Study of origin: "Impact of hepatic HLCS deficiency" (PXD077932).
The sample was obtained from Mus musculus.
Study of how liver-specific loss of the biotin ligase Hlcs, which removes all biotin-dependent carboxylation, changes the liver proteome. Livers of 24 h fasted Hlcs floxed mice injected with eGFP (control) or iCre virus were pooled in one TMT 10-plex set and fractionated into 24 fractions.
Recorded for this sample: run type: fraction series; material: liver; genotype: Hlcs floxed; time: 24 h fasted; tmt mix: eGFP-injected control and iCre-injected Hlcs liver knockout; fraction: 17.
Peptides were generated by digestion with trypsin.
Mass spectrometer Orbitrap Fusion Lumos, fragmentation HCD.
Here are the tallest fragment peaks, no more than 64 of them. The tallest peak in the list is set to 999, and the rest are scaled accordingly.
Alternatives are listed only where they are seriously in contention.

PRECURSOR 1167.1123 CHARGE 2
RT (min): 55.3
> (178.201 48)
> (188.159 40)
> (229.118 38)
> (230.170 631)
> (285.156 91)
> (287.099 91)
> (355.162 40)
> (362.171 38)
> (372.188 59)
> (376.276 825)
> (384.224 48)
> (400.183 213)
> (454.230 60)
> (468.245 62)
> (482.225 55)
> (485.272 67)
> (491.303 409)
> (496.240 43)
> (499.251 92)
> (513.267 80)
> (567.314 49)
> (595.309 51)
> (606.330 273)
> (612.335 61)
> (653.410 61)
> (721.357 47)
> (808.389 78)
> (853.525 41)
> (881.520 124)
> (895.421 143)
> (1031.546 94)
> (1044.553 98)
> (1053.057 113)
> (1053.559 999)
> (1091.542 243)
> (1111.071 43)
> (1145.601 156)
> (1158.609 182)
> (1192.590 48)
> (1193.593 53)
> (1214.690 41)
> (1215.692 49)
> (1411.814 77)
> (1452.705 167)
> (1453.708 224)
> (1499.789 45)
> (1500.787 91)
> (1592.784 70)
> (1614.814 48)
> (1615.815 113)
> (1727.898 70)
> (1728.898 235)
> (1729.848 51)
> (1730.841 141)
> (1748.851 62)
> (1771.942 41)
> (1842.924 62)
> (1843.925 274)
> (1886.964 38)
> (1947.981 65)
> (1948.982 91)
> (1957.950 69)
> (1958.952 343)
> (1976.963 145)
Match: IDGNLVIRPYTPVSSDDDK[TMT6plex]
Assignment confidence: very high, 99%
PTMs: a TMT 6/10/11-plex tag on K19
Chemical formula: C99[13C]4H166N25[15N]O35
Theoretical neutral mass: 2332.2113 Da
Precursor error: -0.6 ppm
Explained intensity: 56%
Source protein: NADH-cytochrome b5 reductase 3 (Cyb5r3, Q9DCN2)
Location: 85-103
Taxon: Mus musculus
Ions assigned: 376.276: y1 | 230.170: cleaved tag | 491.303: y2 | 606.330: y3 | 1091.542: y8 | 1453.708: y11+i | 400.183: b4 | 1158.609: p-NH3^2 | 1452.705: y11 | 895.421: y6 | 881.520: b8 | 1053.057: y17^2 | 1044.553: y17-NH3^2 | 285.156: int. GNL | 287.099: int. DGN | 513.267: b5 | 808.389: y5 | 1727.898: b16 | 1957.950: b18 | 485.272: a5 | 1842.924: b17 | 612.335: b6 | 372.188: a4 | 1193.593: y9+i | 595.309: b6-NH3 | 384.224: int. GNLV | 1192.590: y9 | 721.357: y4 | 496.240: b5-NH3 | 853.525: a8 | 362.171: int. PYT | 229.118: b2